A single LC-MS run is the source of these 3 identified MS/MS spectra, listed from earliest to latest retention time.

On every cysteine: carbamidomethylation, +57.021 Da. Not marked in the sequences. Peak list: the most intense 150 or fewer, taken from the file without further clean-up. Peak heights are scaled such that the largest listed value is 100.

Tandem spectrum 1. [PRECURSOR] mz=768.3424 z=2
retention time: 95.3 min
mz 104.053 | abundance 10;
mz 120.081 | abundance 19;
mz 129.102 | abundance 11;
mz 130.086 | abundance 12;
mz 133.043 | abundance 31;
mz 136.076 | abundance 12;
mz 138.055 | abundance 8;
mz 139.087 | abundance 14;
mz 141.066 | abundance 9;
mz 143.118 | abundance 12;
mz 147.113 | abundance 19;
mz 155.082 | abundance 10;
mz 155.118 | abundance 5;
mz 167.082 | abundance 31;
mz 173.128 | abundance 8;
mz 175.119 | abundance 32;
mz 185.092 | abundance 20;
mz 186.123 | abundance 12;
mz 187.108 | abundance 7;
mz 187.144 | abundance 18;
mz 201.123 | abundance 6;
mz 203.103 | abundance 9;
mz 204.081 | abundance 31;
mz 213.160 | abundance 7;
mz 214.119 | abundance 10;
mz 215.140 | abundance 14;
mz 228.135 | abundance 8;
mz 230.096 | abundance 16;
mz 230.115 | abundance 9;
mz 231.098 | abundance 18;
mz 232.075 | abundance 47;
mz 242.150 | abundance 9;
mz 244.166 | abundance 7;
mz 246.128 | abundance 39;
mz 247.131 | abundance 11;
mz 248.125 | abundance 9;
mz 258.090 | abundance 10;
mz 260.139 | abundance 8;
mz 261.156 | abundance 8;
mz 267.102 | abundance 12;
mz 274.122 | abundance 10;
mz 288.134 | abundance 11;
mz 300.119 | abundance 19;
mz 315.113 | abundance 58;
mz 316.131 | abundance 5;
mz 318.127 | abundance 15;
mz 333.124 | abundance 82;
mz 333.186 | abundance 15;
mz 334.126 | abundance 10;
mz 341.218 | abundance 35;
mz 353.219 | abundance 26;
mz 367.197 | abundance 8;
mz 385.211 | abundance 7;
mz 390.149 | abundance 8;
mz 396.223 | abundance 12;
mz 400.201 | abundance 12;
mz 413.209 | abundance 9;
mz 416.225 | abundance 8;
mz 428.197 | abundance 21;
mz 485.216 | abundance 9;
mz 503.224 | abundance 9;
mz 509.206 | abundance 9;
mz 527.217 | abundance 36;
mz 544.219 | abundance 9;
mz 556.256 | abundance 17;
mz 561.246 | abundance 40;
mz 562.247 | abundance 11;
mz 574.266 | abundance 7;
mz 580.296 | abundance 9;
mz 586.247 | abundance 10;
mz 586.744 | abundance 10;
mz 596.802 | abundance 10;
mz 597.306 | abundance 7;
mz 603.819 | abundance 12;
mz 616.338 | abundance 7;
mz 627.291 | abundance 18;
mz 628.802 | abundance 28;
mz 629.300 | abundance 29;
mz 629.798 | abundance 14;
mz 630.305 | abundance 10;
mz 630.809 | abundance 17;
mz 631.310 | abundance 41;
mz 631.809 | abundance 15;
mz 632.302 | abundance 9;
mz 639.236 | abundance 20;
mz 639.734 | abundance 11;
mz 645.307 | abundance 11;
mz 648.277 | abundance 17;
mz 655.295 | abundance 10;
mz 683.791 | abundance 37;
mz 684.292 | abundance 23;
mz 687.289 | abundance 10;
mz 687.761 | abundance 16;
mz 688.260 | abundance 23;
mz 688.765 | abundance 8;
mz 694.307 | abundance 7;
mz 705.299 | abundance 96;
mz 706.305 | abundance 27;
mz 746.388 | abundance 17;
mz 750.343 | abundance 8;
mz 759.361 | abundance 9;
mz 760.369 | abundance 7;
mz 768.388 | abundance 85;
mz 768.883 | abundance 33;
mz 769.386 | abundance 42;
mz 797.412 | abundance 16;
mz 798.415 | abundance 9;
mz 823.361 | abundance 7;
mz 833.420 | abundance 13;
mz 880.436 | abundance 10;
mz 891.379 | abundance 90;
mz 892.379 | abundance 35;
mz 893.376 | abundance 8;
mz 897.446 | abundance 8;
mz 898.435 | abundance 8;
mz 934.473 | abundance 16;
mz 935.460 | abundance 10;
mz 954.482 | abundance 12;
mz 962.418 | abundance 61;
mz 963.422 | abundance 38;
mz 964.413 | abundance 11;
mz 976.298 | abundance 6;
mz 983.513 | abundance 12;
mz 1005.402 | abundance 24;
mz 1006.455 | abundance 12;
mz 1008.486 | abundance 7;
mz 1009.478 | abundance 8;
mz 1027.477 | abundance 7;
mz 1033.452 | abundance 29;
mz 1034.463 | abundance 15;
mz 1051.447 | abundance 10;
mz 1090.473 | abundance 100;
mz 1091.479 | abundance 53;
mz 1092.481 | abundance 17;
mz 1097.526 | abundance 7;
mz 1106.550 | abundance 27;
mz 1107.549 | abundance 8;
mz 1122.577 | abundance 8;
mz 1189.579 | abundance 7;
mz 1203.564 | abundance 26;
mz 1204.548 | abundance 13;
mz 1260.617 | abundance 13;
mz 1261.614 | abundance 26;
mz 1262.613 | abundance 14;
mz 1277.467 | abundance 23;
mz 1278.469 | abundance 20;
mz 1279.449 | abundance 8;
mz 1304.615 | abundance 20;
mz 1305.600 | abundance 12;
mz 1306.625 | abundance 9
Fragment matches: y1+ +R (175.119), y4+ +PCE (561.246), y5+ +S (648.277), y6+ +G (705.299), y7+ +W (891.379), y8+ +A (962.418), y9+ +A (1033.452), y10+ +G (1090.473), y11+ +L (1203.564), y12+ +T (1304.615), b2+ +CA (232.075), b3+ +T (333.124), b5+ +LG (503.224), b6+ +A (574.266), b7+ +A (645.307), y4-NH3+ (544.219), y6-H2O+ (687.289), b3-H2O+ (315.113), b4-H2O+ (428.197), b5-H2O+ (485.216), b6-H2O+ (556.256), b7-H2O+ (627.291), a1+ (133.043), a2+ (204.081), internal SP-H2O (167.082), internal SP (185.092), internal TL-CO (187.144), internal TL (215.140), internal PC-CO (230.096), internal LGA (242.150), internal PC (258.090), b3+ isotope (334.126), y4+ isotope (562.247), y6+ isotope (706.305), y7+ isotope (892.379), y7+ 2nd isotope (893.376), y8+ isotope (963.422), y9+ isotope (1034.463), y10+ isotope (1091.479), y10+ 2nd isotope (1092.481)
Potential peptides:
* CATLGAAWGSPCER (99%)
Precursor error: +3.0 ppm; Share of listed intensity explained: 44%; Bonds covered: 10 of 13; Precursor neutral mass: 1534.670 Da; Residues whose order the peaks leave open: C1-A2, P11-E13

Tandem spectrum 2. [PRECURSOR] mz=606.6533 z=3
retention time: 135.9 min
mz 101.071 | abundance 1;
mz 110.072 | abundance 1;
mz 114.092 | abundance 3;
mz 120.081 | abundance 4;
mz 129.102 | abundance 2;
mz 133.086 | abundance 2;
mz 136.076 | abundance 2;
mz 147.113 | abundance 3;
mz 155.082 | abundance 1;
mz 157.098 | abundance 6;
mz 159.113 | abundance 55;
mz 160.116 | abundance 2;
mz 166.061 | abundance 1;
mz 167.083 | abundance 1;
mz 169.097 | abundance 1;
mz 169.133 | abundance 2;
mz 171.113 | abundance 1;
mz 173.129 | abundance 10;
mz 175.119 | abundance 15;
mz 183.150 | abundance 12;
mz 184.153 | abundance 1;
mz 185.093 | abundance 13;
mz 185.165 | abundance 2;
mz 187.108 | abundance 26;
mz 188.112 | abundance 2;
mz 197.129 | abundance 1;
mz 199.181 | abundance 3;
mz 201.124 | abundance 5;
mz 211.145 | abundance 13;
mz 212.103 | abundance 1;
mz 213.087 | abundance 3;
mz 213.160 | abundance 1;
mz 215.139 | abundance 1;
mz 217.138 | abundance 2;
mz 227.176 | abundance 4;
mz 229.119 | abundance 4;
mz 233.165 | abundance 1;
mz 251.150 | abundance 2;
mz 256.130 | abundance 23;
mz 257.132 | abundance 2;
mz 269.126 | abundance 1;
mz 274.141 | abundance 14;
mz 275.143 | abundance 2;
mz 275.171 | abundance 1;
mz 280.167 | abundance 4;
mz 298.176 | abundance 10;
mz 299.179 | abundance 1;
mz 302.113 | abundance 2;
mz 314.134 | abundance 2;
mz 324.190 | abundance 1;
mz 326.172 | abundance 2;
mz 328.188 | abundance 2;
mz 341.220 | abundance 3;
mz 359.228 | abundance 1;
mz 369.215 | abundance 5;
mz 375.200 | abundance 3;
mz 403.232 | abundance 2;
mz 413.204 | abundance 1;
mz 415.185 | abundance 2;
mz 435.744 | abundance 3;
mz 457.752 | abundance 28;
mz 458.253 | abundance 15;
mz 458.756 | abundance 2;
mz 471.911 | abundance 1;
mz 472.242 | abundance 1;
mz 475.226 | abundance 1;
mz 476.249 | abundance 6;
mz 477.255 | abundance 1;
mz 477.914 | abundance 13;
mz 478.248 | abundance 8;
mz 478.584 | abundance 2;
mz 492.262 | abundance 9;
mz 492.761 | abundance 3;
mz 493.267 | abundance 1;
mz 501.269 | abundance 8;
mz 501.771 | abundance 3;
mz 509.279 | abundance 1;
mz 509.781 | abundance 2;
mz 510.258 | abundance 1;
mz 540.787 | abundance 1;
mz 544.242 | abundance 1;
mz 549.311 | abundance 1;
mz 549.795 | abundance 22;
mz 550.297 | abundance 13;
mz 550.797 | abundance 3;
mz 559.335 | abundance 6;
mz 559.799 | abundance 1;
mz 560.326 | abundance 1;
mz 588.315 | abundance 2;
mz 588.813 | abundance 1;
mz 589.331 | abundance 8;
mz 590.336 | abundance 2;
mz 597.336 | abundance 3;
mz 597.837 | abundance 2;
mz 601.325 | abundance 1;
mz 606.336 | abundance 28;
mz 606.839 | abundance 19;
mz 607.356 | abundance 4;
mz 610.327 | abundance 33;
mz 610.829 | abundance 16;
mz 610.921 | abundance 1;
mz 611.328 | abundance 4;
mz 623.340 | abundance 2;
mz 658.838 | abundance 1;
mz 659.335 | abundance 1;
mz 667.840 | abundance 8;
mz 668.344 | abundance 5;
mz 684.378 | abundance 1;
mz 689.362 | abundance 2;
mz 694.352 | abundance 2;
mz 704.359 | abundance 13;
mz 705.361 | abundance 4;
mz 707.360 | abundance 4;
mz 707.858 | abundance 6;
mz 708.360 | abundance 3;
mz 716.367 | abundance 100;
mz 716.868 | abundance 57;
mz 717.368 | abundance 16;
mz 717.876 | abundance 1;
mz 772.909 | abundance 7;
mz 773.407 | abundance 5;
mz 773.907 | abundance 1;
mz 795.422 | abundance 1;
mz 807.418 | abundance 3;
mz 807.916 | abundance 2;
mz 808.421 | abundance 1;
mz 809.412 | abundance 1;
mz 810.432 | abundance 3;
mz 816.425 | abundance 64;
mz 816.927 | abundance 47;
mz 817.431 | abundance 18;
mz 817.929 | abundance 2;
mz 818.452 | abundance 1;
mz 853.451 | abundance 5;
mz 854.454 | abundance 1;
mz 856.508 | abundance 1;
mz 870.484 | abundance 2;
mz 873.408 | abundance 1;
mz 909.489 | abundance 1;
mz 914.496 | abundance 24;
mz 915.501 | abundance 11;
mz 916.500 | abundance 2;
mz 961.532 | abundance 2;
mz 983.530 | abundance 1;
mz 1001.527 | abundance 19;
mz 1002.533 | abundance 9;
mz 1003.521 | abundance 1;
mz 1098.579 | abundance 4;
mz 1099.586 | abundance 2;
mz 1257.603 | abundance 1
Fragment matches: y1+ +R (175.119), y3+ +VE (403.232), y4+ +R (559.335), y4++ (280.167), y7+ +PVD (870.484), y7++ (435.744), y8++ +F (509.279), y9++ +T (559.799), y10++ +T (610.327), y11++ +D (667.840), y12++ +P (716.367), y13++ +L (772.909), y14++ +S (816.425), b2+ +SV (187.108), b3+ +S (274.141), y7-NH3+ (853.451), y10-H2O++ (601.325), y11-H2O++ (658.838), y12-H2O++ (707.360), y12-NH3++ (707.858), y14-H2O++ (807.418), b2-H2O+ (169.097), b3-H2O+ (256.130), b4-H2O+ (369.215), a2+ (159.113), internal PV-CO (169.133), internal SL-CO (173.129), internal LP-CO (183.150), internal PD-CO (185.093), internal PV (197.129), internal SL (201.124), internal LP (211.145), internal PD (213.087), internal VE (229.119), internal SLP (298.176), internal PDT (314.134), internal LPD (326.172), internal SLPD (413.204), internal PDTT (415.185), immonium F (120.081), a2+ isotope (160.116), internal LP-CO isotope (184.153), b2+ isotope (188.112), b3-H2O+ isotope (257.132), b3+ isotope (275.143), internal SLP isotope (299.179), y10++ isotope (610.829), y10++ 2nd isotope (611.328), y11-H2O++ isotope (659.335), y11++ isotope (668.344), y12-NH3++ isotope (708.360), y12++ isotope (716.868), y12++ 2nd isotope (717.368), y12++ 3rd isotope (717.876), y13++ isotope (773.407), y13++ 2nd isotope (773.907), y14-H2O++ isotope (807.916), y14-H2O++ 2nd isotope (808.421), y14++ isotope (816.927), y14++ 2nd isotope (817.431), y14++ 3rd isotope (817.929), y7-NH3+ isotope (854.454)
Potential peptides:
* SVSLPDTTFPVDRVER (99%)
Precursor error: +3.4 ppm; Share of listed intensity explained: 64%; Bonds covered: 11 of 15; From protein: Olfactomedin-4 (OLFM4, Q6UX06); Protein positions: 86-101; Taxon: Homo sapiens; Precursor neutral mass: 1816.938 Da; Residues whose order the peaks leave open: S1-V2, P10-D12, V14-E15

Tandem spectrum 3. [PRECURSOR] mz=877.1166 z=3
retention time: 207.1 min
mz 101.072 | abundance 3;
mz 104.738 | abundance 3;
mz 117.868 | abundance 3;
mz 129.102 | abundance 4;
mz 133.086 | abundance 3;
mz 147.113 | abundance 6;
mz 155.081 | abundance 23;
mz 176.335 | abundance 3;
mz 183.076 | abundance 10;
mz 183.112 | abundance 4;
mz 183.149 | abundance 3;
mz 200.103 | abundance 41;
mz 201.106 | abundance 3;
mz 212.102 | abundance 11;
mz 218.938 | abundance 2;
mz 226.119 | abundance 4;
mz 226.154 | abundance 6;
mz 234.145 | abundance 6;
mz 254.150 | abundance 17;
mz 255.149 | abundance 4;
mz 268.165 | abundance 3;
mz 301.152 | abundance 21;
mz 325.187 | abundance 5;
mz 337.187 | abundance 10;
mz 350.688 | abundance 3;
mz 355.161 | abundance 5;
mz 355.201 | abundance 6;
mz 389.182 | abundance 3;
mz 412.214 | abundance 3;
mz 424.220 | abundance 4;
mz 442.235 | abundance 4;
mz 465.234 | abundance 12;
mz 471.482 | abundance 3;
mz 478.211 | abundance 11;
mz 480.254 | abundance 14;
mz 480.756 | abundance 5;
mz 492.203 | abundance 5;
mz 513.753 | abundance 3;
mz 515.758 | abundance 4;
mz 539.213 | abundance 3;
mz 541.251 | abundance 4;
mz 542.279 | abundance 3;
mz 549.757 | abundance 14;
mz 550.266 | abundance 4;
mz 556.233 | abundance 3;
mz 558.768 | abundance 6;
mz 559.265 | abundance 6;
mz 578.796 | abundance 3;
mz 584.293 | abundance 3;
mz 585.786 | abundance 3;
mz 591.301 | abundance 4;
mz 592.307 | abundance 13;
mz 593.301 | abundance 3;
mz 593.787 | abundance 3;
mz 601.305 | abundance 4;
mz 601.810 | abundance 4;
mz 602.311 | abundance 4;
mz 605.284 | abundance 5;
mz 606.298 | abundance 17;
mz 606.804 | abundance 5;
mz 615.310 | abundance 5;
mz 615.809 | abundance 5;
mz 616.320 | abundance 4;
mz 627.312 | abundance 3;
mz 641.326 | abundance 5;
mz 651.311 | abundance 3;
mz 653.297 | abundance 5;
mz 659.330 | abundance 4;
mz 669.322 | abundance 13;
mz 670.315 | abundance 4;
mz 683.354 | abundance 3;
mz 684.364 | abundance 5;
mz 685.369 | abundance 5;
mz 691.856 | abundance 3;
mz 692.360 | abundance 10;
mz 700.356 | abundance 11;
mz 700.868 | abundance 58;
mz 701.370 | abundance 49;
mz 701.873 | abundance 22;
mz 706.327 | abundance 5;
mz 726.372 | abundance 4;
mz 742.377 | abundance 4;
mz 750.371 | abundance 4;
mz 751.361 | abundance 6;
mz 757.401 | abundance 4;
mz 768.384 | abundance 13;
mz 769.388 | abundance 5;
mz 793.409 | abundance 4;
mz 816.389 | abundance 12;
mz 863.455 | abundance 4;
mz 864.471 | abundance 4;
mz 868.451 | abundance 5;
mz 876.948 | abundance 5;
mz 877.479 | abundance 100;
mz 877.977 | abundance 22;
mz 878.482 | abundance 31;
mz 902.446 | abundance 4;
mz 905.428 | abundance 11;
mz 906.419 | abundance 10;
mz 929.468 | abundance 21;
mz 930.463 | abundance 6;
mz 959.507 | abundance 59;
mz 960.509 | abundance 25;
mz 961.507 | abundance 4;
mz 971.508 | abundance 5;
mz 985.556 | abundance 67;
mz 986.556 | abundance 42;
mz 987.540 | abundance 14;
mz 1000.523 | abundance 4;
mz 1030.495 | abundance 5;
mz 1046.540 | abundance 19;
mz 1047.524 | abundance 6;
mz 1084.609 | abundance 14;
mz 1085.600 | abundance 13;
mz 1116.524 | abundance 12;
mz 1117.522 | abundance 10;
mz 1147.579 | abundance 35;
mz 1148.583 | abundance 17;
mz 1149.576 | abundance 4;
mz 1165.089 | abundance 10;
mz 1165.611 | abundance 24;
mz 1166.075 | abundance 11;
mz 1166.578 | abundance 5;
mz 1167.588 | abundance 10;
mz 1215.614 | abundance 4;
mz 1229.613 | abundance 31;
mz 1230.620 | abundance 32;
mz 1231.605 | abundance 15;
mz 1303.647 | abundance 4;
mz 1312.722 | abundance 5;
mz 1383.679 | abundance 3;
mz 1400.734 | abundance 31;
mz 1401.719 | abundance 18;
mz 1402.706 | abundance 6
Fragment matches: y1+ +K (147.113), y2+ +S (234.145), y4+ +ED (478.211), y5+ +I (591.301), y9+ (959.507), y9++ (480.254), y10+ +S (1046.540), y11+ +T (1147.579), y14+ +PGV (1400.734), y14++ (700.868), y15++ +I (757.401), y22++ (1165.089), y23++ +T (1215.614), b2+ +AQ (200.103), b3+ +T (301.152), b8+ (905.428), b10+ +PN (1116.524), b10++ (558.768), b11+ +I (1229.613), b11++ (615.310), b13+ +PG (1383.679), y1-H2O+ (129.102), y14-H2O++ (691.856), y14-NH3++ (692.360), b2-NH3+ (183.076), b10-H2O++ (549.757), b11-H2O++ (606.298), internal PG (155.081), internal PN (212.102), internal PGV (254.150), internal IPG (268.165), internal LPN (325.187), internal QTPP (424.220), internal PPCH (492.203), internal PPCHL (605.284), immonium Q (101.072), b2+ isotope (201.106), y9++ isotope (480.756), b10++ isotope (559.265), b11-H2O++ isotope (606.804), b11++ isotope (615.809), y14++ isotope (701.370), y14++ 2nd isotope (701.873), y9+ isotope (960.509), y9+ 2nd isotope (961.507), b10+ isotope (1117.522), y11+ isotope (1148.583), y11+ 2nd isotope (1149.576), b11+ isotope (1230.620)
Potential peptides:
* AQTPPCHLPNIPGVTSPGTLIEDSK (99%)
Precursor error: +2.4 ppm; Share of listed intensity explained: 49%; Bonds covered: 13 of 24; From protein: Eukaryotic translation initiation factor 4E-binding protein 2 (EIF4EBP2, Q13542); Protein positions: 68-92; Taxon: Homo sapiens; Precursor neutral mass: 2628.328 Da; Residues whose order the peaks leave open: A1-Q2, P4-L8, P9-N10, P12-G13, P17-L20, E22-D23

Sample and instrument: Organism: Homo sapiens. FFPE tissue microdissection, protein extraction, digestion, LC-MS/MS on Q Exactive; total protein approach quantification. Sample details: material: colorectal tissue, microdissected cells (FFPE); clinical group: adenoma. Fragmentation by HCD.